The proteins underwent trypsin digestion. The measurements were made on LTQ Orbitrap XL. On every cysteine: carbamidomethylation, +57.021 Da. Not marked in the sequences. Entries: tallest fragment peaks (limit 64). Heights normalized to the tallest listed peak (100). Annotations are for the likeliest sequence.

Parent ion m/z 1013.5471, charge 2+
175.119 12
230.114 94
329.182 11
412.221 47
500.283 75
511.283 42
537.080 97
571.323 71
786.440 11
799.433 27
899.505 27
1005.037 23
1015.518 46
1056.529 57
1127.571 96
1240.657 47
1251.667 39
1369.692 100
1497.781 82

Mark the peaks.
175.119: y1
500.283: y4
571.323: y5
799.433: y7
1056.529: y9
1127.571: y10
1240.657: y11
1369.692: y12
1497.781: y13
230.114: b2
329.182: b3
786.440: b7
412.221: b4-H2O
511.283: b5-H2O
1005.037: prec-NH3^2

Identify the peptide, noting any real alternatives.
TQVTVKELAQEVEAPVER
Confidence: 99%

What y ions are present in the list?
y1, y4, y5, y7, y9, y10, y11, y12 and y13.